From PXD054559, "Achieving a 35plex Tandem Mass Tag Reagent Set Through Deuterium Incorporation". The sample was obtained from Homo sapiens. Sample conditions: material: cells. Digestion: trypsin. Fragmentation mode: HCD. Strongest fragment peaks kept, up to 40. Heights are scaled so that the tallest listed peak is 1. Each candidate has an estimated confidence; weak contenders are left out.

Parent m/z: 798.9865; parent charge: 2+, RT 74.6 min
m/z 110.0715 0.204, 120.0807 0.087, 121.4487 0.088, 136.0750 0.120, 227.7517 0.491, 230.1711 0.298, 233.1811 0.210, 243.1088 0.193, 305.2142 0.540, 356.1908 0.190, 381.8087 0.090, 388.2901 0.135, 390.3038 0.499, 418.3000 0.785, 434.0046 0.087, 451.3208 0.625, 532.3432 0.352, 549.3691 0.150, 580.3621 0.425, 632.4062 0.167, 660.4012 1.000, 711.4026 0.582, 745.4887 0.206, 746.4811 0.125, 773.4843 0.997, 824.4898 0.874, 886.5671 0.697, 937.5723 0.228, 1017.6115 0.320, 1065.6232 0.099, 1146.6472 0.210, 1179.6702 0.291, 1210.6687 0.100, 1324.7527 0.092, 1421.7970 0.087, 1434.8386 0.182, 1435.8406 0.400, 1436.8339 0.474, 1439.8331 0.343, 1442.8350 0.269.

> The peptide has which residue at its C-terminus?
K, that is, lysine.

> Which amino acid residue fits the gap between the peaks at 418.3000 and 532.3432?
The residue matching the gap of 114.0432 is asparagine (N), residue mass 114.0429.

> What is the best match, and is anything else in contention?
(+304.21)-INQILMEK(+304.21) (prob. 99%)

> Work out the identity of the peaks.
* 451.3208 = y1+
* 580.3621 = y2+
* 711.4026 = y3+
* 824.4898 = y4+
* 937.5723 = y5+
* 1065.6232 = y6+
* 1179.6702 = y7+
* 418.3000 = b1+
* 532.3432 = b2+
* 660.4012 = b3+
* 773.4843 = b4+
* 886.5671 = b5+
* 1017.6115 = b6+
* 1146.6472 = b7+
* 390.3038 = a1+
* 632.4062 = a3+
* 745.4887 = a4+
* 243.1088 = internal-NQ
* 356.1908 = internal-NQI
* 305.2142 = tag ion

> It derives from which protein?
Integrator complex subunit 3 (INTS3, Q68E01), residues 126 to 133.

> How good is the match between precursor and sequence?
Since the calculated m/z is 798.9856, the error works out to +1.2 ppm.

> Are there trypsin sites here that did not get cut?
No missed cleavages.

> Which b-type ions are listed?
b1, b2, b3, b4, b5, b6 and b7.